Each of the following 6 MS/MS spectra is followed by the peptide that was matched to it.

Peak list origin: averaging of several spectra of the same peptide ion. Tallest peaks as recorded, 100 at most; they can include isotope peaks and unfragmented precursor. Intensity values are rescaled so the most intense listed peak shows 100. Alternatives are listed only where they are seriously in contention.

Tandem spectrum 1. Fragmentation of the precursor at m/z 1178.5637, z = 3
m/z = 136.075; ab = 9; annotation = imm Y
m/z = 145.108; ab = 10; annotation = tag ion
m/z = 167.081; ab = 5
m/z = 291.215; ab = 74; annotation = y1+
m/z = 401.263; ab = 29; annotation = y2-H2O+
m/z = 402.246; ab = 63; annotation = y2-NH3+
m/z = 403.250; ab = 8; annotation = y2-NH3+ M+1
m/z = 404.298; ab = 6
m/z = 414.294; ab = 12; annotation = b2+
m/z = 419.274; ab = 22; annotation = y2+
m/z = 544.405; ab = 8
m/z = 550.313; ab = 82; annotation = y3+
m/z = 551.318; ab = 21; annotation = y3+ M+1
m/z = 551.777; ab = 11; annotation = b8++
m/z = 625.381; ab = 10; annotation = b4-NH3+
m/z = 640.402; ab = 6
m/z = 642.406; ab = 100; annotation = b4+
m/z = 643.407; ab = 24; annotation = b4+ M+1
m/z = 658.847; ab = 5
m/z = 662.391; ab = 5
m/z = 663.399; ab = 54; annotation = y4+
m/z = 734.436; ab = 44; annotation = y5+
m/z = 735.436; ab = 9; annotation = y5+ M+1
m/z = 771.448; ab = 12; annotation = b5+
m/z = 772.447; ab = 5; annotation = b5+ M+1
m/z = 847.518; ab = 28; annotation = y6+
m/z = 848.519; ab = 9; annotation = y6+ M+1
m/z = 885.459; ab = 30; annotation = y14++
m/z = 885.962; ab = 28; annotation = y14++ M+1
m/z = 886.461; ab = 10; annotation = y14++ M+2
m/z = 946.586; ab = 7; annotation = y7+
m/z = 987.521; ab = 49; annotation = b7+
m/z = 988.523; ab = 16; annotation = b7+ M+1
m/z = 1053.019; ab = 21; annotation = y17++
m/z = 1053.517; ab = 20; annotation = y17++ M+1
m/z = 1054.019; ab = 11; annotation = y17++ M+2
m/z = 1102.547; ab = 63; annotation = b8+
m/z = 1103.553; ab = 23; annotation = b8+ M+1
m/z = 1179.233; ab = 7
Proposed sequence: [iTRAQ4plex]-IRLDETDDPDDYGDRESGC[Carbamidomethyl]SFVLALMQK[iTRAQ4plex]
Reliability: 0.99
Bonds covered: 14 of 27

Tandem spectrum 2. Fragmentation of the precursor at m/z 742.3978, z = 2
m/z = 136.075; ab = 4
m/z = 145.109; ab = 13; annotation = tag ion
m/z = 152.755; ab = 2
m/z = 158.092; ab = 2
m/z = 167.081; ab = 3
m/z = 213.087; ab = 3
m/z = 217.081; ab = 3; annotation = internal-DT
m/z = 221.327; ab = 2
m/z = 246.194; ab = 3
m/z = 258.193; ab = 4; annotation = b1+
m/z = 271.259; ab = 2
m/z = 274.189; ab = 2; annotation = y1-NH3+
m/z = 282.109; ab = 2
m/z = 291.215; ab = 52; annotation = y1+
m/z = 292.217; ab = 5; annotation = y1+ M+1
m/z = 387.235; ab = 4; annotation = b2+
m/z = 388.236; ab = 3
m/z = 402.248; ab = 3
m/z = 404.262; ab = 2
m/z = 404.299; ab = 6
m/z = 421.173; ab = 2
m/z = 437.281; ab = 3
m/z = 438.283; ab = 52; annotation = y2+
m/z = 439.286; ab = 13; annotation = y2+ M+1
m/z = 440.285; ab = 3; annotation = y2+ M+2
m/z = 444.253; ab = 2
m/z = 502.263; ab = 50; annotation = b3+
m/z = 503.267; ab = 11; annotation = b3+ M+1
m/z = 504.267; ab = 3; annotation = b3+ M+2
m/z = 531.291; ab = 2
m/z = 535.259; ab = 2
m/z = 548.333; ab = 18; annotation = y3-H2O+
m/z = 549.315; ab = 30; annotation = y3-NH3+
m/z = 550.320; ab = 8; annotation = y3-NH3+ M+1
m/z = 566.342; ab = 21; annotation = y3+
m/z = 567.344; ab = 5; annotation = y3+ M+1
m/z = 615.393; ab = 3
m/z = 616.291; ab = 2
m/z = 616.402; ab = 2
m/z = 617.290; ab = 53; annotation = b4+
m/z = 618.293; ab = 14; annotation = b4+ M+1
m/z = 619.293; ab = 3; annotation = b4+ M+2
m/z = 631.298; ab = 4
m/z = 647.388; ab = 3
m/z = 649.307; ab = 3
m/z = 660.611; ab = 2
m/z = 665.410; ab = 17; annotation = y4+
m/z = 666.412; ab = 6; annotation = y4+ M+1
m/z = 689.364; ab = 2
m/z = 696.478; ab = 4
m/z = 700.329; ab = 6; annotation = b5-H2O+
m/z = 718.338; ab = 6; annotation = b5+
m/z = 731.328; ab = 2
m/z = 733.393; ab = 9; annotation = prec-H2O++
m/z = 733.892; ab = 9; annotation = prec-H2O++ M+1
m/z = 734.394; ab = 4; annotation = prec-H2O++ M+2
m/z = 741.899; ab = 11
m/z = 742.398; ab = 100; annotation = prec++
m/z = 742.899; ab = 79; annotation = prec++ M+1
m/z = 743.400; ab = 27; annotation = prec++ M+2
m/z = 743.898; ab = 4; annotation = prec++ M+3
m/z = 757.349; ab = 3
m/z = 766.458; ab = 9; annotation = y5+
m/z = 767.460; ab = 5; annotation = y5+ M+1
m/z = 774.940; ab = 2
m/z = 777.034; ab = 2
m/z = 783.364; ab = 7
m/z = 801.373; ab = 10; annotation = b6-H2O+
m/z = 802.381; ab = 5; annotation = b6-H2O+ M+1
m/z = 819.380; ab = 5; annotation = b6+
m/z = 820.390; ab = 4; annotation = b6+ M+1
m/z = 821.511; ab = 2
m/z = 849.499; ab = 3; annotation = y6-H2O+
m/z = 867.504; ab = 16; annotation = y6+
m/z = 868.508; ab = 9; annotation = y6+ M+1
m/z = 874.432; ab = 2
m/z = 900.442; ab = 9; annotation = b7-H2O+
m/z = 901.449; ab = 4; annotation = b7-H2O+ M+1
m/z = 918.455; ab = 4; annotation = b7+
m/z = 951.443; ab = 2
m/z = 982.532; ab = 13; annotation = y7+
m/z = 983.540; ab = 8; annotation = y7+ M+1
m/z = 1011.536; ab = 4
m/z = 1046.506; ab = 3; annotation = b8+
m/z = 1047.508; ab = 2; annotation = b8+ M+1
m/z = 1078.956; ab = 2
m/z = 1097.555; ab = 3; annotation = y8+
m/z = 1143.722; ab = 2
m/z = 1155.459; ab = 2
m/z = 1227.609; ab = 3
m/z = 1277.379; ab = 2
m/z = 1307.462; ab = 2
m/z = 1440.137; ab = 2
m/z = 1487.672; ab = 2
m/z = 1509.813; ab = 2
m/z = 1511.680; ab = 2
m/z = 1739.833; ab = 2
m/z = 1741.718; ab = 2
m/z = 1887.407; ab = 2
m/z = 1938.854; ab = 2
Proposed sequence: [iTRAQ4plex]-LEDDTTVQFK[iTRAQ4plex]
Reliability: 0.99
Bonds covered: 9 of 9

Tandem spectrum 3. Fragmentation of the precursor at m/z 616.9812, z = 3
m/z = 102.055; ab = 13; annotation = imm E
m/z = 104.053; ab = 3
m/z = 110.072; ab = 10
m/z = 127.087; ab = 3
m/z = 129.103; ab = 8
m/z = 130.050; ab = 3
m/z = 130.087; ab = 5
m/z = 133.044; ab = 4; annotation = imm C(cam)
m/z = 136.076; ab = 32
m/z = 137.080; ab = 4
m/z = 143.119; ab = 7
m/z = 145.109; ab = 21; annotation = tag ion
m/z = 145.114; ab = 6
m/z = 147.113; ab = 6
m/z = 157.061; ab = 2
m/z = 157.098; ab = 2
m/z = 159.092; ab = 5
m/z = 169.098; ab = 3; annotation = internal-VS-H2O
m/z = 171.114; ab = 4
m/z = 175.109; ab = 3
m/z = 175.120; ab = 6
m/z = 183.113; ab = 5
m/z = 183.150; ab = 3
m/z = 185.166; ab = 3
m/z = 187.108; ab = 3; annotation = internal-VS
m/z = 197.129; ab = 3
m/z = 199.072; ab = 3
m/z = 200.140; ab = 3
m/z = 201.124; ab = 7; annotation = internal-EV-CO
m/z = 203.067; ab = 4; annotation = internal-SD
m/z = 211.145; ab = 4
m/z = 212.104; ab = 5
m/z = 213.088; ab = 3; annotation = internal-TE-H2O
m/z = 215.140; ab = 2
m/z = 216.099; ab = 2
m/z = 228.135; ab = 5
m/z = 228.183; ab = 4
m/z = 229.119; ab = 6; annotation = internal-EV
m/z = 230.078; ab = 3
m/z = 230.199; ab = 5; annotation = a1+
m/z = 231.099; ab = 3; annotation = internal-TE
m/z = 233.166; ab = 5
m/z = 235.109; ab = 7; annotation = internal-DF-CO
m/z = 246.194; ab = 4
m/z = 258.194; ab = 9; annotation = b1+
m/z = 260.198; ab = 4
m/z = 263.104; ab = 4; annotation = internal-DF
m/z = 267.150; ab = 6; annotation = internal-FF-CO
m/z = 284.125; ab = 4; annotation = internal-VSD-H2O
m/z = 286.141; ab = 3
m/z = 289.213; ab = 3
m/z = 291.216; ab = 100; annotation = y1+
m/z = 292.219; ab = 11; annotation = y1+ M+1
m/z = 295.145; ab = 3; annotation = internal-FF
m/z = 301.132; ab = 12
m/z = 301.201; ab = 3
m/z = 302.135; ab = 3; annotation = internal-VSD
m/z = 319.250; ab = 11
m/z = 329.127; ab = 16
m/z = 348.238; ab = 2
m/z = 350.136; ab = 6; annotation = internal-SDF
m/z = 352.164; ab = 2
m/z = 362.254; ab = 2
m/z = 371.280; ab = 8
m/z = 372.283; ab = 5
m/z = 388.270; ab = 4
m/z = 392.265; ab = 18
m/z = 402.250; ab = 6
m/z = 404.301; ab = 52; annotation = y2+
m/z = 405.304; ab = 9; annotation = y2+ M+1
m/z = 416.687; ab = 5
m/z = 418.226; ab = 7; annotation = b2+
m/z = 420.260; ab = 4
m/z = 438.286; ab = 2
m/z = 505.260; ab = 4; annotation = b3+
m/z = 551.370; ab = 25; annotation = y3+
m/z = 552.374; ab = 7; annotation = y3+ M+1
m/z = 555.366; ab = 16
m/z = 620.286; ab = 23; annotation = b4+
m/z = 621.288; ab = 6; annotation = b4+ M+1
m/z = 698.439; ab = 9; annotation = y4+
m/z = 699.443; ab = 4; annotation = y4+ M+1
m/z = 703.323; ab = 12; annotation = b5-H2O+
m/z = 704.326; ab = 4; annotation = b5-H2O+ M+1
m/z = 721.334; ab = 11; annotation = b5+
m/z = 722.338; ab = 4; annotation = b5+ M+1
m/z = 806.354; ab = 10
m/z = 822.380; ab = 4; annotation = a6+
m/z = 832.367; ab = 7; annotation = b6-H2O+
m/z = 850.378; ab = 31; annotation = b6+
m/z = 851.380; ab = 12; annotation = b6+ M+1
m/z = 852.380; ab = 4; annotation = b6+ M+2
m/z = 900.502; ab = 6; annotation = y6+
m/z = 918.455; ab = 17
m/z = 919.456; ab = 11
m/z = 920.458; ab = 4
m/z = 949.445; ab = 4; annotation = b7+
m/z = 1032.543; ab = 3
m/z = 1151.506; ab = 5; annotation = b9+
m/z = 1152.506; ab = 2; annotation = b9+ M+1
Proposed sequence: [iTRAQ4plex]-LC[Carbamidomethyl]SDTEVSDFFIK[iTRAQ4plex]
Reliability: 0.99
Bonds covered: 11 of 12

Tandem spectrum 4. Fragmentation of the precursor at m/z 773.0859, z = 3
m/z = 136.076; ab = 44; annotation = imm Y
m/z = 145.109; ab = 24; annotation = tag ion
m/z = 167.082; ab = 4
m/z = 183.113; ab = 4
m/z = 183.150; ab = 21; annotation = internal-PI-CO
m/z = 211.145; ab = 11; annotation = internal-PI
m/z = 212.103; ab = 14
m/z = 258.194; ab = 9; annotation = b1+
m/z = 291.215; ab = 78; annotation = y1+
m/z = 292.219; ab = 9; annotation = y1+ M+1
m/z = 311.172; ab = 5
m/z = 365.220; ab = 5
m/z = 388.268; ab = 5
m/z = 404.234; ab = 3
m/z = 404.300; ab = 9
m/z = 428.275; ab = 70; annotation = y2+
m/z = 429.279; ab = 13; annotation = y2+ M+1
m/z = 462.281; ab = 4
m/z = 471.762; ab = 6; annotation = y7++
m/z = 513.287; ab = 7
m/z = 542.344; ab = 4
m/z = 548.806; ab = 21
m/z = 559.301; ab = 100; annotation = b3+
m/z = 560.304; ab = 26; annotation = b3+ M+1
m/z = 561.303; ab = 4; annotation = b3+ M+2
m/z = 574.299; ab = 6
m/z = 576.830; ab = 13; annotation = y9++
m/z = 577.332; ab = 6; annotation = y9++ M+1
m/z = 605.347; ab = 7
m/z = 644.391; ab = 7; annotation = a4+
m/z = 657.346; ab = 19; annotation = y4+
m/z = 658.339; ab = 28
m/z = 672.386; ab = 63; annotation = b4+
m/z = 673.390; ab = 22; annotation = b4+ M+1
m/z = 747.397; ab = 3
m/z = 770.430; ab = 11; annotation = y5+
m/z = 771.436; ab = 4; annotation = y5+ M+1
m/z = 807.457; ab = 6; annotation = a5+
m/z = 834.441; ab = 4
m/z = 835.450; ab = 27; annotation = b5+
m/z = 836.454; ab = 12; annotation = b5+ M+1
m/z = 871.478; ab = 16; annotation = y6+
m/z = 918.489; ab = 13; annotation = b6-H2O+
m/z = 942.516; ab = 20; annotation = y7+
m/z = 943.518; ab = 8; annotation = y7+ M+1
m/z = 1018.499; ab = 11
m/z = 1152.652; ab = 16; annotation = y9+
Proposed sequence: [iTRAQ4plex]-LWDIYTQTPIATLNDHK[iTRAQ4plex]
Reliability: 0.99
Bonds covered: 11 of 16

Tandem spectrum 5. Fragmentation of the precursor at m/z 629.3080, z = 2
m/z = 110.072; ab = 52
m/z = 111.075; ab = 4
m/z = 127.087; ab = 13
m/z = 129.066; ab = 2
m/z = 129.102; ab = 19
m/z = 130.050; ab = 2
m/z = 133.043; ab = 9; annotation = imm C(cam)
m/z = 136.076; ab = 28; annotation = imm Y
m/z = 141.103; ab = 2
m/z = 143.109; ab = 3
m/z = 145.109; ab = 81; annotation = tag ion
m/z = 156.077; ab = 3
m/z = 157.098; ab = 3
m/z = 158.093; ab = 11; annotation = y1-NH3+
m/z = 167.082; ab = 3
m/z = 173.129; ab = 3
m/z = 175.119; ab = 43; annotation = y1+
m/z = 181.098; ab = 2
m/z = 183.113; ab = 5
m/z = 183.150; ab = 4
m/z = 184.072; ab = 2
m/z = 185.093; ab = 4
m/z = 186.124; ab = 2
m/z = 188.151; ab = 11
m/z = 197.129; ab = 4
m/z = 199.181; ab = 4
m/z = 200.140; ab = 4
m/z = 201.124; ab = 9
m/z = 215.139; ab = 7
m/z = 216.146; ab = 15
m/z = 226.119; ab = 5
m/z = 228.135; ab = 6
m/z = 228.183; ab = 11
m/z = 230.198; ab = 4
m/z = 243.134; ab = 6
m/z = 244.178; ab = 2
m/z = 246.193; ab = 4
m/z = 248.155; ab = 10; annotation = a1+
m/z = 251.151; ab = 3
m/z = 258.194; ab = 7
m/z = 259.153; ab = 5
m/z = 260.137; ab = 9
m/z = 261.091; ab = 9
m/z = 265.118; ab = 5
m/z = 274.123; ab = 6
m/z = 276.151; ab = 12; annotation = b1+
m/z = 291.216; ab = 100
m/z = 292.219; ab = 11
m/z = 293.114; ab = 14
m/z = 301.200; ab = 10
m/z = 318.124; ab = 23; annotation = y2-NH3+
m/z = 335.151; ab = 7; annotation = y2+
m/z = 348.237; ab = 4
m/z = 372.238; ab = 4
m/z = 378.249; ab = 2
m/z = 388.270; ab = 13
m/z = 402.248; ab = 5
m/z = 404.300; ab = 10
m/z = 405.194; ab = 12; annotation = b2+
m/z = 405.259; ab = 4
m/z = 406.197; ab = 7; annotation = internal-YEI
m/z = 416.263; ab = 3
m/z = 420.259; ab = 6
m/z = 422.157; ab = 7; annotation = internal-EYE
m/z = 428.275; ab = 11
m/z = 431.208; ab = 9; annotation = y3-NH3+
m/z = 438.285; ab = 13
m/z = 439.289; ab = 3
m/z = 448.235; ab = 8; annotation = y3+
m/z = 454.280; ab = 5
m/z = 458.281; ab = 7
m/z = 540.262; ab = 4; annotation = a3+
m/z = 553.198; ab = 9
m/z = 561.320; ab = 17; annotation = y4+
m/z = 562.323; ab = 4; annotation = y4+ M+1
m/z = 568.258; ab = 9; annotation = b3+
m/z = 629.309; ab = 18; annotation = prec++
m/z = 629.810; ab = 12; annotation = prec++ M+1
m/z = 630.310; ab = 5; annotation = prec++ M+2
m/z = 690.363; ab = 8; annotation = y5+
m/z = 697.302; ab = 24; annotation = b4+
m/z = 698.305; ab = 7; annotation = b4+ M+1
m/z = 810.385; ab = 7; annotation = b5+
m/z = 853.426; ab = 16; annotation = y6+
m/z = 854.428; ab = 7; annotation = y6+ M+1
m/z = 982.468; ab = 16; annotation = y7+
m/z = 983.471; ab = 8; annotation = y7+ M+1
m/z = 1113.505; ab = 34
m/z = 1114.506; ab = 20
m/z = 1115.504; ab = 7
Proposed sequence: [iTRAQ4plex]-MEYEILC[Carbamidomethyl]R
Reliability: 0.99
Bonds covered: 7 of 7

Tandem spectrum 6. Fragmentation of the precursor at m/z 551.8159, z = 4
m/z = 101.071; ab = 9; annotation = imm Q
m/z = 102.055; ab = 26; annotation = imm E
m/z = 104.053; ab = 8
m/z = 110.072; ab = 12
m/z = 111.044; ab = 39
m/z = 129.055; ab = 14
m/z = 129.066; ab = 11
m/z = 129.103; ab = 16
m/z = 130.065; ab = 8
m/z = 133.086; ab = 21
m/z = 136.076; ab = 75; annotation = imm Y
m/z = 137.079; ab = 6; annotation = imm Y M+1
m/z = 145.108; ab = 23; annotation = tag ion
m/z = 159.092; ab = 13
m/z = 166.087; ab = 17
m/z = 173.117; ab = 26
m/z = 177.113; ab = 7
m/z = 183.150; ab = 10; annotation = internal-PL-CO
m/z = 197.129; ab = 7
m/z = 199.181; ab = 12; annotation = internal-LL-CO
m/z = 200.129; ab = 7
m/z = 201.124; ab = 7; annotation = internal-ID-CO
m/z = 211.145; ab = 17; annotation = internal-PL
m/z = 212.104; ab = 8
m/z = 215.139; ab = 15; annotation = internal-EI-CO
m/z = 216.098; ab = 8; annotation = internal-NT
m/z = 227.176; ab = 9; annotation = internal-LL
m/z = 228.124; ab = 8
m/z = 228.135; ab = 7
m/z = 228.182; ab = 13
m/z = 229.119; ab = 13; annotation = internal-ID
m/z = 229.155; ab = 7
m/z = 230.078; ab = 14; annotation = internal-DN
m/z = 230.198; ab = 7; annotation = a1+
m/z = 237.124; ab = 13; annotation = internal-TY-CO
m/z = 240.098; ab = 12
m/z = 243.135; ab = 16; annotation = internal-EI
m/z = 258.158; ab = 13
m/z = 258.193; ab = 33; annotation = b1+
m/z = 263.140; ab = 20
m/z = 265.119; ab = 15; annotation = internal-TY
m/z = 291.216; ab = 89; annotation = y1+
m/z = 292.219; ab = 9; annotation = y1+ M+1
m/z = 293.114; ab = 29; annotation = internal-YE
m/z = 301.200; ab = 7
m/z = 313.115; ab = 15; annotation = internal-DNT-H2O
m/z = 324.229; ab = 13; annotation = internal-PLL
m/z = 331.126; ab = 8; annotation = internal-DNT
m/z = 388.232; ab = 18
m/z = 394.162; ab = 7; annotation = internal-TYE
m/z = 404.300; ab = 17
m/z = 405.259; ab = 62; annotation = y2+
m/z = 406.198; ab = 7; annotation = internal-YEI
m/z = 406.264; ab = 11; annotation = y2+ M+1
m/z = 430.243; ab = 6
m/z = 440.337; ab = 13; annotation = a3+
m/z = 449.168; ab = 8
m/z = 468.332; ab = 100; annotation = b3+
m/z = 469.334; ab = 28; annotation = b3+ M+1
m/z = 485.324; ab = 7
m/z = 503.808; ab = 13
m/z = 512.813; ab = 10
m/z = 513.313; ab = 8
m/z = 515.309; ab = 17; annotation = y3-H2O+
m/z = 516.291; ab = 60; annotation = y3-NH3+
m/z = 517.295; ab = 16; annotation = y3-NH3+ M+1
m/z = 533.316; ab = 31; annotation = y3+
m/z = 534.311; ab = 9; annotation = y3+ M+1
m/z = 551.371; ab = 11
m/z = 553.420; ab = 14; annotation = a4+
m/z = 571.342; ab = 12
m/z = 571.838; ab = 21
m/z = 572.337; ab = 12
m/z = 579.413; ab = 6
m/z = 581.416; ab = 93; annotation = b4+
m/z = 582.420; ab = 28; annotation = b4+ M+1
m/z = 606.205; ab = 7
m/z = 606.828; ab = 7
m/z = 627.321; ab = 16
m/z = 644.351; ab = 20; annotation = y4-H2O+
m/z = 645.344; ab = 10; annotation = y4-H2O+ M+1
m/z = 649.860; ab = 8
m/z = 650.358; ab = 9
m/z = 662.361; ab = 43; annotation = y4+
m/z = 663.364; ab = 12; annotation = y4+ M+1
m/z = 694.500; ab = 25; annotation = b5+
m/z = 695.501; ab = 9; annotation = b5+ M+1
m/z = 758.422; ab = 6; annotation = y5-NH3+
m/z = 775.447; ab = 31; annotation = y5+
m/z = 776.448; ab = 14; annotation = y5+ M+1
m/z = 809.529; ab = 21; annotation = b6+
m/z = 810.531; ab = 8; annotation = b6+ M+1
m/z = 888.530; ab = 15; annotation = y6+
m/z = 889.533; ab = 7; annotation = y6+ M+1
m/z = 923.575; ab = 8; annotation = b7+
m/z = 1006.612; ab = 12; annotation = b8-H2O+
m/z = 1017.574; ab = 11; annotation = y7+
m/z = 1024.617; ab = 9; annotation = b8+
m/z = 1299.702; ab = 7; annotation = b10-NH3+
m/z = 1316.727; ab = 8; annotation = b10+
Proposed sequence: [iTRAQ4plex]-LPLLIDNTYEILEQNK[iTRAQ4plex]
Reliability: 0.99
Bonds covered: 14 of 15

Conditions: The material is from Plasmodium falciparum. The experiment used HCD for fragmentation.